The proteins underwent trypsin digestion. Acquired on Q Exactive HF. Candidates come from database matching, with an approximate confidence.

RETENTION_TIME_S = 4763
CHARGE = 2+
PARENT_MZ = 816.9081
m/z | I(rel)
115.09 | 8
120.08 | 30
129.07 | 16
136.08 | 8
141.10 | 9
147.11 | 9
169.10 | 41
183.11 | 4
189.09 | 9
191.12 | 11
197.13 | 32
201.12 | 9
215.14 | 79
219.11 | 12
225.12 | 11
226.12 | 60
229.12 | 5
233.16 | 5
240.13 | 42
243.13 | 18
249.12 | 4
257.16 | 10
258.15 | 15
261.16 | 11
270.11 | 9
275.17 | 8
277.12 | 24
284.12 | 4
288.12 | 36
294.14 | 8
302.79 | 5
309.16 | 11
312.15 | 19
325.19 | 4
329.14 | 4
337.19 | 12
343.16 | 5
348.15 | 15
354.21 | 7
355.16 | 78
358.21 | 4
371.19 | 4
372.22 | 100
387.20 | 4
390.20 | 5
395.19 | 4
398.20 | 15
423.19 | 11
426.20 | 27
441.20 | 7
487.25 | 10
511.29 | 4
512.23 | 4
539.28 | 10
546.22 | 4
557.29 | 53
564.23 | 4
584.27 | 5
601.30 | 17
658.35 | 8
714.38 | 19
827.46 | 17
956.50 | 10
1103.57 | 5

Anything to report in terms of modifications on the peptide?
No, none to report.

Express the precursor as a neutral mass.
1631.802 Da, found by subtracting 1.00728 from the m/z and multiplying the difference by 2.

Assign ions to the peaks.
120.08 (immonium F); 147.11 (y1); 215.14 (a2); 225.12 (b2-18); 243.13 (b2); 257.16 (y2-18); 258.15 (y2-17); 270.11 (int SEA-18); 275.17 (y2); 288.12 (int SEA); 312.15 (b3-18); 343.16 (int LND); 348.15 (int EAF); 354.21 (y3-18); 372.22 (y3); 390.20 (int FEI); 441.20 (b4-18); 487.25 (y4); 512.23 (b5-18); 584.27 (y5-17); 601.30 (y5); 714.38 (y6); 827.46 (y7); 956.50 (y8); 1103.57 (y9)

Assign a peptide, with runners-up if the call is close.
EISEAFEILNDPQK, 99%

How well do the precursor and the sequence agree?
The calculated value is m/z 816.9094, and the resulting error is -1.6 ppm.

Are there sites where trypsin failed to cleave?
No, none.

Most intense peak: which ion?
m/z 372.22 = y3; the last 3 residues (PQK), charge 1+.